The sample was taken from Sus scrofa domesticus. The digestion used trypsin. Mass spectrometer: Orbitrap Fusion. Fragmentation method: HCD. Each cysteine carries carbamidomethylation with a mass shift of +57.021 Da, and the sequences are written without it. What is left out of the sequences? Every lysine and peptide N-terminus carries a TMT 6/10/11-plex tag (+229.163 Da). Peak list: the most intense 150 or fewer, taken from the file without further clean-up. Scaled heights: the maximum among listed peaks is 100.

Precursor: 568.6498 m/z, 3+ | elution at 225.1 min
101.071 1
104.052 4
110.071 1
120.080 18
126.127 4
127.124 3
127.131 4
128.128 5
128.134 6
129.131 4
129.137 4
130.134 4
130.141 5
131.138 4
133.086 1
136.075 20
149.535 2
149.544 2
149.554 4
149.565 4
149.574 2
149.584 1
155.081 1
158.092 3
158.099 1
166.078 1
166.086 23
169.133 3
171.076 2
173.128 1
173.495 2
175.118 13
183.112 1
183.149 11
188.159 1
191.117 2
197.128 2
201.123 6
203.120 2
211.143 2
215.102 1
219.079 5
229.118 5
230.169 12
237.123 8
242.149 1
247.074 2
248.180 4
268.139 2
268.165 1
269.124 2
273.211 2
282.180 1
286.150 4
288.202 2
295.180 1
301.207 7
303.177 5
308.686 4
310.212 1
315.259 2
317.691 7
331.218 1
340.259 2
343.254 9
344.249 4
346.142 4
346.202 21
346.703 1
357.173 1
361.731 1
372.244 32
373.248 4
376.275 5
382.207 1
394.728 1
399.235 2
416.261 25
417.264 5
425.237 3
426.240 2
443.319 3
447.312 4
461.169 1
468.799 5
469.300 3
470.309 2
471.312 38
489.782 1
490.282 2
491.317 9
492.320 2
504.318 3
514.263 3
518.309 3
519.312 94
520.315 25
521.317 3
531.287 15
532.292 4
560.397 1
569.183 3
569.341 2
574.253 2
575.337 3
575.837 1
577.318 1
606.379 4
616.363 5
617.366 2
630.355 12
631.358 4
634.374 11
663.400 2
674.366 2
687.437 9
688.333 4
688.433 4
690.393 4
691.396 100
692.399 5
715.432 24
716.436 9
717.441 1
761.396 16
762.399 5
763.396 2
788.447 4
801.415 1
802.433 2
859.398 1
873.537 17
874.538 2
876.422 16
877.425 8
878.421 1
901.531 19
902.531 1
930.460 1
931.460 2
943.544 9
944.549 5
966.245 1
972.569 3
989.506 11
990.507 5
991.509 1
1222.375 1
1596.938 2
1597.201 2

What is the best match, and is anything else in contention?
1. AAFPVLDMVDLQR, 99%

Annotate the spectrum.
175.118 y1 | 303.177 y2 | 416.261 y3 | 531.287 y4 | 630.355 y5 | 761.396 y6 | 876.422 y7 | 989.506 y8 | 301.207 b1 | 372.244 b2 | 519.312 b3 | 616.363 b4 | 715.432 b5 | 943.544 b7 | 158.092 y1-NH3 | 286.150 y2-NH3 | 399.235 y3-NH3 | 514.263 y4-NH3 | 859.398 y7-NH3 | 273.211 a1 | 344.249 a2 | 491.317 a3 | 687.437 a5 | 169.133 int(PV-CO) | 197.128 int(PV) | 201.123 int(LD-CO) | 215.102 int(VD) | 219.079 int(DM-CO) | 229.118 int(LD) | 242.149 int(LQ) | 247.074 int(DM) | 310.212 int(PVL) | 346.142 int(DMV) | 357.173 int(DLQ) | 425.237 int(PVLD) | 461.169 int(DMVD) | 101.071 imm Q | 104.052 imm M | 120.080 imm F | 230.169 tag ion | 126.127 tag reporter | 127.124 tag reporter | 127.131 tag reporter | 128.128 tag reporter | 128.134 tag reporter | 129.131 tag reporter | 129.137 tag reporter | 130.134 tag reporter | 130.141 tag reporter | 131.138 tag reporter | 373.248 b2 isotope | 417.264 y3 isotope | 426.240 int(PVLD) isotope | 492.320 a3 isotope | 520.315 b3 isotope | 521.317 b3 2nd isotope | 532.292 y4 isotope | 617.366 b4 isotope | 631.358 y5 isotope | 716.436 b5 isotope | 717.441 b5 2nd isotope | 762.399 y6 isotope | 763.396 y6 2nd isotope | 877.425 y7 isotope | 878.421 y7 2nd isotope | 944.549 b7 isotope | 990.507 y8 isotope | 991.509 y8 2nd isotope

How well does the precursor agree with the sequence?
That is an error of -0.2 ppm, since the calculated m/z is 568.6499.

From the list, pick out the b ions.
b1, b2, b3, b4, b5 and b7.